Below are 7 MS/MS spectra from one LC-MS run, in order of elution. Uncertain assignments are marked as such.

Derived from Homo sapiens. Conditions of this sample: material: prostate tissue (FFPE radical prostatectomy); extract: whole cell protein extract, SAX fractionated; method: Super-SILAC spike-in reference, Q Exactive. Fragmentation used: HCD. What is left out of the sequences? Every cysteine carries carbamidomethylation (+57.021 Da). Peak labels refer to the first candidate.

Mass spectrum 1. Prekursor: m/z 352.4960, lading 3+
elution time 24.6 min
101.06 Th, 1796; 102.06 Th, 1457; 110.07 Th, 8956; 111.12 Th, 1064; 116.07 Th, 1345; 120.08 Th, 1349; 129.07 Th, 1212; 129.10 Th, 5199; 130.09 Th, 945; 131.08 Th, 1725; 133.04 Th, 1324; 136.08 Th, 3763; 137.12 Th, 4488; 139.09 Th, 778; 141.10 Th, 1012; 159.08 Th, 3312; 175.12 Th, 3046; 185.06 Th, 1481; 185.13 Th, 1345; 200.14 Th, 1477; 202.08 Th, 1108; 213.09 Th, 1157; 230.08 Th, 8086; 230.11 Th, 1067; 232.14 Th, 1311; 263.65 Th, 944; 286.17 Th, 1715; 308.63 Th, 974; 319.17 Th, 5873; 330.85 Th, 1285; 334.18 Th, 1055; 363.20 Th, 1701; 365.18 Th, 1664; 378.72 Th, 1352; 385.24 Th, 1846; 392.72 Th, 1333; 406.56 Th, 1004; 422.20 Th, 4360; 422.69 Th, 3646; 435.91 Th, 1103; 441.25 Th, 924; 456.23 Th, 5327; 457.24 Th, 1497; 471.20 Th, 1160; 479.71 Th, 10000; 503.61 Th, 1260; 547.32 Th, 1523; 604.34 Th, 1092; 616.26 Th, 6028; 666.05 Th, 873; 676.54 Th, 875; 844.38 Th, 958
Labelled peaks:
110.07  H immonium
133.04  C(cam) immonium
175.12  y_1
202.08  internal N(deam)N-CO
213.09  b_2
230.08  internal N(deam)N
232.14  y_2
308.63  y_5++
319.17  y_3
365.18  y_6++
422.20  y_7++
456.23  y_4
471.20  y_8-NH3++
479.71  y_8++
616.26  y_5
Best candidate: PN(deam)NLCHSGR, probability 98%
Modified residues: deamidation on N2
Molecular formula: C41H66N16O15S
Calculated mass: 1054.4614 Da

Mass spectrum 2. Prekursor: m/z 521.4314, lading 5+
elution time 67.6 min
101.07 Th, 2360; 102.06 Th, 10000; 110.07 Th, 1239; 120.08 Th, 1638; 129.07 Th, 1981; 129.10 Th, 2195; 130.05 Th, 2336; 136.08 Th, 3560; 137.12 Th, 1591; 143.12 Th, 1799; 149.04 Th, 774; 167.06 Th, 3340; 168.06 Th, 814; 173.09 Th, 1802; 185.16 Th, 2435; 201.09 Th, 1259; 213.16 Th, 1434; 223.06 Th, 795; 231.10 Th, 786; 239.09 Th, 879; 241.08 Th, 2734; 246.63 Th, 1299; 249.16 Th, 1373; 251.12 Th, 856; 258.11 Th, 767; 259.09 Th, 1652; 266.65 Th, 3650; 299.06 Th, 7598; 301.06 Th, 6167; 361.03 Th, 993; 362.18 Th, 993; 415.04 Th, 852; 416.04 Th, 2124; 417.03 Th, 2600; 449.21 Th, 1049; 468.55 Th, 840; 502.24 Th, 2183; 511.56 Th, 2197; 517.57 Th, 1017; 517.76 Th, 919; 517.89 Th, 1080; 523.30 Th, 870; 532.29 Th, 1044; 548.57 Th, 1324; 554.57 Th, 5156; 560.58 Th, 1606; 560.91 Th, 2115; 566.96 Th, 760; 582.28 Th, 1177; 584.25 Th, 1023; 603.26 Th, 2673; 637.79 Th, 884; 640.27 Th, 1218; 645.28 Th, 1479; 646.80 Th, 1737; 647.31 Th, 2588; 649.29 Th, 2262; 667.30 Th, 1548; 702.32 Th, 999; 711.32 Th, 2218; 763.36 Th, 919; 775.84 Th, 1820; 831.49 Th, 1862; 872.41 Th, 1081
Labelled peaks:
101.07  Q immonium
102.06  a_1
110.07  H immonium
258.11  internal EGA
266.65  y_5++
362.18  b_3-H2O
449.21  b_4-H2O
517.57  y_13+++
517.76  y_9++
532.29  y_5
560.58  y_14+++
560.91  y_14+++ M+1
582.28  y_10++
584.25  y_15+++
603.26  y_16+++
637.79  y_11-H2O++
646.80  y_11++
647.31  y_6
649.29  b_6-H2O
667.30  b_6
702.32  y_12-H2O++
711.32  y_12++
775.84  y_13++
Best candidate: ELHSAEEGAEEEEEKMQN(deam)GKDRG, probability 98%
Modified residues: deamidation on N18
Molecular formula: C103H163N31O46S
Calculated mass: 2602.1089 Da

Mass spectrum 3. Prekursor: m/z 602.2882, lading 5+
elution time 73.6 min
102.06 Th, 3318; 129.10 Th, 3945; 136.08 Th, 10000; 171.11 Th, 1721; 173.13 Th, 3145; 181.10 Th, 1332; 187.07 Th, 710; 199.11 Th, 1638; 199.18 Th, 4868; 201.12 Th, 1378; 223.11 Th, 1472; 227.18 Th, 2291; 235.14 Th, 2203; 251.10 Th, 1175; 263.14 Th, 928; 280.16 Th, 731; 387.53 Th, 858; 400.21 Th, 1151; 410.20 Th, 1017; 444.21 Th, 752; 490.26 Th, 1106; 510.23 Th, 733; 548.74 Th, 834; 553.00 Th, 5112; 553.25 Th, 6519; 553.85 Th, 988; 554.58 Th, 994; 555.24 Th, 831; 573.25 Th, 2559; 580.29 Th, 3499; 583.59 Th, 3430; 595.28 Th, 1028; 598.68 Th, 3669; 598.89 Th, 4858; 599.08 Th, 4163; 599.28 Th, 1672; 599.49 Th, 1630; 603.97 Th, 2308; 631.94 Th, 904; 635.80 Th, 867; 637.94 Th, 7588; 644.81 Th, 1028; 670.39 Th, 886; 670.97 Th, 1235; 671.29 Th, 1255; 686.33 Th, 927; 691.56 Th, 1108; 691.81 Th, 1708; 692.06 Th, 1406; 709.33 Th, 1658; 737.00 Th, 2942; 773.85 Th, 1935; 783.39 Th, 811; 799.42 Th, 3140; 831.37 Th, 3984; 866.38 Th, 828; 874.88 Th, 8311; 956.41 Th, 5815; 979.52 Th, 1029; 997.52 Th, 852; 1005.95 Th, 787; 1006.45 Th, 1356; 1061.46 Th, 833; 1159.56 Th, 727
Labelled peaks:
102.06  E immonium
136.08  Y immonium
171.11  internal PT-CO
173.13  internal TV-CO
181.10  internal PT-H2O
187.07  internal EG
199.11  internal PT
199.18  a_2
201.12  internal TV
223.11  internal YS-CO
227.18  b_2
235.14  internal VY-CO
251.10  internal YS
263.14  internal VY
400.21  b_7++
410.20  y_7++
444.21  internal KEGE
490.26  b_9-H2O++
554.58  y_14+++
580.29  y_10++
583.59  y_15+++
598.68  precursor-H2O^5
598.89  precursor-NH3^5
599.08  precursor-NH3^5 M+1
599.28  precursor-NH3^5 M+2
599.49  precursor-NH3^5 M+3
635.80  y_11-H2O++
637.94  y_16+++
644.81  y_11++
670.97  y_17+++
709.33  y_12++
737.00  y_19+++
773.85  y_13++
799.42  b_7
831.37  y_14++
874.88  y_15++
956.41  y_16++
979.52  b_9-H2O
997.52  b_9
1005.95  y_17++
1006.45  y_17++ M+1
1159.56  y_10
Best candidate: LLKEGEEPTVYSDEEEPKDESARKND, probability 90%
Modified residues: none
Molecular formula: C126H199N33O52
Calculated mass: 3006.3942 Da

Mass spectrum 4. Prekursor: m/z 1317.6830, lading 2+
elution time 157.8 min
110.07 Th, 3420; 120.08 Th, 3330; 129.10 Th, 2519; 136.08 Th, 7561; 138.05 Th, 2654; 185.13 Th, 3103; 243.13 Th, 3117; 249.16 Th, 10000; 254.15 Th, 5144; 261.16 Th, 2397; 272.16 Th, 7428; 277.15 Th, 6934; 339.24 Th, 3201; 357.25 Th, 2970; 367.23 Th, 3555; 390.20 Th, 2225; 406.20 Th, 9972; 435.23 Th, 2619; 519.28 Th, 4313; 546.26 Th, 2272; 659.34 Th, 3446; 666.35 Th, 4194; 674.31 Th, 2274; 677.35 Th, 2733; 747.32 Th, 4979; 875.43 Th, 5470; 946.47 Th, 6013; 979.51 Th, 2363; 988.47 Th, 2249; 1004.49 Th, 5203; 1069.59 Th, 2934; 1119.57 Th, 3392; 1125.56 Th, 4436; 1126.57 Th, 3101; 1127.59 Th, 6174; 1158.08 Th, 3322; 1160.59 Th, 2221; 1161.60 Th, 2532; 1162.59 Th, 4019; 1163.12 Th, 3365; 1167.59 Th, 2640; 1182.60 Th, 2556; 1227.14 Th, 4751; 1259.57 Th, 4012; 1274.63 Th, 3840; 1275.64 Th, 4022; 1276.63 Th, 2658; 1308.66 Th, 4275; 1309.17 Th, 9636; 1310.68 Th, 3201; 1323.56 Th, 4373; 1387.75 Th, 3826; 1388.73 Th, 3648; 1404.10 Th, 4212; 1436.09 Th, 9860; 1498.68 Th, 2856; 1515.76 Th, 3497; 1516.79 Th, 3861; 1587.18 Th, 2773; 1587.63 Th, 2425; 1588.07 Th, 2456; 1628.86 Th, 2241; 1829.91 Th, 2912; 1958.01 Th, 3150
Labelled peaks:
110.07  H immonium
136.08  Y immonium
185.13  internal IA
249.16  internal IY-CO
254.15  b_3-H2O
272.16  b_3
277.15  internal IY
367.23  b_4-H2O
406.20  internal IYE
435.23  internal GTIY
659.34  b_6-H2O
677.35  b_6
747.32  y_6
875.43  y_7
946.47  y_8
979.51  y_18++
988.47  b_10-H2O
1069.59  b_20++
1119.57  b_11
1125.56  y_20++
1160.59  y_10
1161.60  y_10 M+1
1162.59  b_22++
1227.14  b_23++
1274.63  y_11
1275.64  y_11 M+1
1308.66  precursor-H2O++
1309.17  precursor-NH3++
1387.75  y_12
1515.76  y_13
1628.86  y_14
1829.91  y_16
1958.01  y_18
Best candidate: IGTIYEGASNIQLNTIAKHIDAEY, probability 99%
Modified residues: none
Molecular formula: C117H184N30O39
Calculated mass: 2633.3337 Da

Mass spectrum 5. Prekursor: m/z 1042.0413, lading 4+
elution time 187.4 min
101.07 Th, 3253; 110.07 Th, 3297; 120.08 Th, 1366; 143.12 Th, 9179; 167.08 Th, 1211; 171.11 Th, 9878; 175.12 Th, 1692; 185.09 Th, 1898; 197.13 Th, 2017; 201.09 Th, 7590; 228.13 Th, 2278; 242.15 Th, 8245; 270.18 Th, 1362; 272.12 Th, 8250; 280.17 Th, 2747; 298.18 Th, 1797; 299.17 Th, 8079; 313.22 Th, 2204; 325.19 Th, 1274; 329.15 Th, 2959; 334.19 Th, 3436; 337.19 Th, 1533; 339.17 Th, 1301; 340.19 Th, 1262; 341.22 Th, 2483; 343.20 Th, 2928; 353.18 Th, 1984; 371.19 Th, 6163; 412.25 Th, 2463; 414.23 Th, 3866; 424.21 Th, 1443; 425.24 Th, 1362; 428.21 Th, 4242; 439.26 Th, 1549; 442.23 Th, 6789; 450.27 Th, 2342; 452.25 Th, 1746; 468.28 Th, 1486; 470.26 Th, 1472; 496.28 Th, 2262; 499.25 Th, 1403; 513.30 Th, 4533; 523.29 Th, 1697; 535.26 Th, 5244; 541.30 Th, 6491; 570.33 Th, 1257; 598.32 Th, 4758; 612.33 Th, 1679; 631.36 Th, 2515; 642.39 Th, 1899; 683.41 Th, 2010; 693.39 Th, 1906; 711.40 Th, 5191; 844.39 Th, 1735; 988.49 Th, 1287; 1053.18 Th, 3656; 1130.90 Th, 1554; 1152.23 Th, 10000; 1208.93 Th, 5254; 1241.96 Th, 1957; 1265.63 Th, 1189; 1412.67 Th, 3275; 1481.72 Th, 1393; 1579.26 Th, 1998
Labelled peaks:
101.07  Q immonium
110.07  H immonium
143.12  a_2
171.11  b_2
228.13  internal AVG
242.15  b_3
270.18  internal VGL
272.12  internal AEA
280.17  internal LPS-H2O
298.18  internal LPS
334.19  internal PVH
341.22  internal AVGL
343.20  a_4
353.18  b_4-H2O
371.19  b_4
414.23  a_5
442.23  b_5
513.30  a_6
523.29  b_6-H2O
541.30  b_6
570.33  a_7
598.32  b_7
631.36  internal PSIPVH
683.41  a_8
693.39  b_8-H2O
711.40  b_8
Best candidate: GIAEAVGLPSIPVHPIGYYDAQKLLEKMGGSAPPDSSWRG with an M+1 precursor, probability 35% / GIAEAVGLPSIPVHPIGYYDAQ(deam)KLLEKMGGSAPPDSSWRG, probability 20% / none of these, probability 45%

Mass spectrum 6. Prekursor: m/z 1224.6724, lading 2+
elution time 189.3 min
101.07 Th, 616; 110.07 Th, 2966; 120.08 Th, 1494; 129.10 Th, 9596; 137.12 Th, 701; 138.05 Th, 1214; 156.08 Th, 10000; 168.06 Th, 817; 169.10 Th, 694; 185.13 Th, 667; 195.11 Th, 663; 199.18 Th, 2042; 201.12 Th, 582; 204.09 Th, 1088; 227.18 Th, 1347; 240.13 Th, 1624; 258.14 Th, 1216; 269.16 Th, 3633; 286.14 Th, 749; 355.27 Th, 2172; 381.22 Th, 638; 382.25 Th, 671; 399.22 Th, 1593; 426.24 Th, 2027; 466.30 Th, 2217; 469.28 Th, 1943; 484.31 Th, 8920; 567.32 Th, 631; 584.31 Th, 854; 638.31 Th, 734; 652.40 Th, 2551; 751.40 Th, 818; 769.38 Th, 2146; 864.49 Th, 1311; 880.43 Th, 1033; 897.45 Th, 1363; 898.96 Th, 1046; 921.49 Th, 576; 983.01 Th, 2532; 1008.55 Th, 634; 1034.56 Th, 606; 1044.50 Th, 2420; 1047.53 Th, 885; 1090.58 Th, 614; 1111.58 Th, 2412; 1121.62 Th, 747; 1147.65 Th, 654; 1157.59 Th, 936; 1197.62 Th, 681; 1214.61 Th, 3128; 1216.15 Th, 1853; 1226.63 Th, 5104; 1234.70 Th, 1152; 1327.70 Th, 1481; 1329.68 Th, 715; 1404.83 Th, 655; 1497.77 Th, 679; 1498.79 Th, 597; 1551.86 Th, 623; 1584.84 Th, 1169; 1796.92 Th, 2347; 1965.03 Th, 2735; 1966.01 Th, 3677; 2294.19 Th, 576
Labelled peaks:
101.07  Q immonium
110.07  H immonium
120.08  F immonium
156.08  y_1
169.10  internal PA
199.18  a_2
201.12  internal SL
227.18  b_2
240.13  internal KE-H2O
258.14  internal KE
269.16  y_2
355.27  b_3
382.25  y_3
426.24  internal KEPA
466.30  b_4-H2O
469.28  y_4
484.31  b_4
584.31  y_5
652.40  b_6
769.38  y_7
864.49  b_8
880.43  y_8-NH3
897.45  y_8
898.96  y_17++
983.01  y_19++
1008.55  b_10
1044.50  y_9
1047.53  y_20++
1090.58  b_21++
1111.58  y_21++
1121.62  b_11
1157.59  y_10
1214.61  y_11
1216.15  precursor-NH3++
1234.70  b_12
1327.70  y_12
1551.86  b_15
1584.84  y_15
1796.92  y_17
1965.03  y_19
Best candidate: LIKEPAPDSGLLGLFQGQN(deam)SLLH, probability 95%
Modified residues: deamidation on N19
Molecular formula: C111H178N28O34
Calculated mass: 2447.3060 Da

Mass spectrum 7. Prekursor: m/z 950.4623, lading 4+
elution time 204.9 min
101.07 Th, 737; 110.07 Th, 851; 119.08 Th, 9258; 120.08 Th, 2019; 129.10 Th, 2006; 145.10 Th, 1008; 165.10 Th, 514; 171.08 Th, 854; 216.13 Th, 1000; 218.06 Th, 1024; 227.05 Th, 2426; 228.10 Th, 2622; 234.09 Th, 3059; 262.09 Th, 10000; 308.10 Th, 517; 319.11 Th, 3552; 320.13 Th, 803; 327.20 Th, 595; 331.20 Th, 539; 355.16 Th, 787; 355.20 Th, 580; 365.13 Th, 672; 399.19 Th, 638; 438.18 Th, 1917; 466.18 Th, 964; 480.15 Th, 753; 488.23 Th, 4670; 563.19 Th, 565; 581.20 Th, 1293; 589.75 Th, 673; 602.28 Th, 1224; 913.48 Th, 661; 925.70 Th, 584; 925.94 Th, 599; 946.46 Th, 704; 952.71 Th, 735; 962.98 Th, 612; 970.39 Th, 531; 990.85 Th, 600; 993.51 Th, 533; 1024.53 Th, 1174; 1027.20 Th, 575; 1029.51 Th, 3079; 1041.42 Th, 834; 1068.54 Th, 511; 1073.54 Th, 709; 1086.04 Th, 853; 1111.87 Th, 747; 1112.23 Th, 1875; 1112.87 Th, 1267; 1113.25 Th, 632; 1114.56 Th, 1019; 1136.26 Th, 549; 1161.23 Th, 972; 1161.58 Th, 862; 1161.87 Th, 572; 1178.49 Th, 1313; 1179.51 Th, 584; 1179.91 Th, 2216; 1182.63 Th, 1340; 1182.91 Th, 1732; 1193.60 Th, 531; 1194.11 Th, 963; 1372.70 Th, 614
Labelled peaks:
101.07  Q immonium
110.07  H immonium
120.08  F immonium
216.13  internal SK
218.06  internal CG
234.09  a_2
262.09  b_2
319.11  b_3
320.13  internal GFD
355.16  internal PEQ
355.20  internal PTGV
365.13  internal CGF
438.18  a_4
466.18  b_4
480.15  internal CGFD
488.23  y_5
563.19  b_5-H2O
581.20  b_5
589.75  y_11++
602.28  y_6
970.39  y_9
990.85  y_28+++
1024.53  y_29+++
1029.51  y_19++
1073.54  y_30+++
1086.04  y_20++
1111.87  y_31+++
1178.49  y_11
1179.91  y_33+++
1193.60  y_22++
1194.11  y_22++ M+1
Best candidate: TCGFDFTGAVEDISKIPEQSVLLLHACAHNPTGVD, probability 90%
Modified residues: only the fixed ones
Molecular formula: C165H256N44O55S2
Calculated mass: 3797.8029 Da